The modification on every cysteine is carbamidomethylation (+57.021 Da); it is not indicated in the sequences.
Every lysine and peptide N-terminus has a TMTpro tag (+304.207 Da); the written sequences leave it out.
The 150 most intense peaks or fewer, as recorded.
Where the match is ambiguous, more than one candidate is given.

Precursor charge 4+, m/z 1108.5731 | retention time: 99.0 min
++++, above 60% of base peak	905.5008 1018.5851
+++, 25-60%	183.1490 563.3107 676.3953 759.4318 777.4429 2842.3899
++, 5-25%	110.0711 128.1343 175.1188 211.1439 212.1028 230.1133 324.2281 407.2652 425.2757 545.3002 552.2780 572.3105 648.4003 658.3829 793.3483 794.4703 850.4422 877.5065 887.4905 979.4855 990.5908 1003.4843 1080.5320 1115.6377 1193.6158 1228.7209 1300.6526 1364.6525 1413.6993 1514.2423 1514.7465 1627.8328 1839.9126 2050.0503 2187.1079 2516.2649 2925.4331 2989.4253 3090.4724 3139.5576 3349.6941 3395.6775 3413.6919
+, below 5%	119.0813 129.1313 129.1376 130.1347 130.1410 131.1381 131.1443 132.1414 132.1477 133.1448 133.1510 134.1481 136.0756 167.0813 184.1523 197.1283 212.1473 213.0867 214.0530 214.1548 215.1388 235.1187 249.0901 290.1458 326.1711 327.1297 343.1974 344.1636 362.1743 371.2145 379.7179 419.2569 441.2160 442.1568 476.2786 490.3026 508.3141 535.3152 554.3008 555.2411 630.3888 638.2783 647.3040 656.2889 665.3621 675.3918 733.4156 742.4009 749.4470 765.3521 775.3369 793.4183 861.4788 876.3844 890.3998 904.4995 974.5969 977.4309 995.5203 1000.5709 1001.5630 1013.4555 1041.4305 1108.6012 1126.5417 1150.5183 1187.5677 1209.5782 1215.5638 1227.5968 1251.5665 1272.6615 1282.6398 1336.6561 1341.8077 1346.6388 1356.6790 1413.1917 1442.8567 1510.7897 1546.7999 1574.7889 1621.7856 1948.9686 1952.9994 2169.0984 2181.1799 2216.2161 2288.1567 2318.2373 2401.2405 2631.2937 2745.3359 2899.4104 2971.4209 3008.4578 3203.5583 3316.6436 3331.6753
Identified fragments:
175.12,y1+
290.15,y2+
552.28,y4+
665.36,y5+
793.42,y6+
850.44,y7+
979.49,y8+
1080.53,y9+
1193.62,y10+
1356.68,y11+
1413.70,y12+
1627.83,y14+
1839.91,y16+
1953.00,y17+
2050.05,y18+
2187.11,y19+
2288.16,y20+
2401.24,y21+
2516.26,y22+
2631.29,y23+
2745.34,y24+
2842.39,y25+
2989.43,y26+
3090.47,y27+
3203.56,y28+
3316.64,y29+
3413.69,y30+
419.26,b1+
476.28,b2+
563.31,b3+
676.40,b4+
777.44,b5+
905.50,b6+
1018.59,b7+
1115.64,b8+
1228.72,b9+
1341.81,b10+
1442.86,b11+
2169.10,y19-H2O+
1364.65,y24-NH3++
1413.19,y25-NH3++
2925.43,y26-CH4SO+
2971.42,y26-H2O+
3139.56,y28-CH4SO+
3349.69,y30-CH4SO+
3395.68,y30-H2O+
545.30,b3-H2O+
658.38,b4-H2O+
759.43,b5-H2O+
887.49,b6-H2O+
1000.57,b7-H2O+
2181.18,b18-CH4SO+
2318.24,b19-CH4SO+
535.32,a3+
648.40,a4+
749.45,a5+
877.51,a6+
990.59,a7+
183.15,int IP-CO
197.13,int IT-H2O
211.14,int IP
212.10,int PN
213.09,int PD
215.14,int IT
230.11,int TQ
235.12,int HP
249.09,int TM[Oxidation]
324.23,int IPI
326.17,int IPD
327.13,int PND
343.20,int ITQ
344.16,int LTM[Oxidation]-H2O
362.17,int LTM[Oxidation]
425.28,int PILT
442.16,int PNDD
555.24,int PNDDI
572.31,int PILTM[Oxidation]
647.30,int PDLTGY
656.29,int PNDDIT
110.07,H immonium
136.08,Y immonium
128.13,tag reporter
129.13,tag reporter
129.14,tag reporter
130.13,tag reporter
130.14,tag reporter
131.14,tag reporter
131.14,tag reporter
132.14,tag reporter
132.15,tag reporter
133.14,tag reporter
133.15,tag reporter
134.15,tag reporter
184.15,int IP-CO isotope
212.15,int IP isotope
Top candidate: NGSITQIPILTM[Oxidation]PNDDITHPIPDLTGYITEGQIYVDR (near certain, 99%)
Theoretical neutral mass: 4430.2640 Da
Error: -0.2 ppm
Share of listed intensity explained: 85%
Bonds covered: 33 of 36
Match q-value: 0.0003
Protein match: V-type proton ATPase subunit B, brain isoform (Atp6v1b2, P62815)
Taxon: Rattus norvegicus

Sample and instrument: The biological material was derived from Rattus norvegicus. Experimental condition: material: hippocampus; time: aged (70 weeks old at start); tmt mix: ethanol gavage and water gavage rats; fraction: 2. Digest: trypsin. The experiment used Q Exactive HF as its mass spectrometer.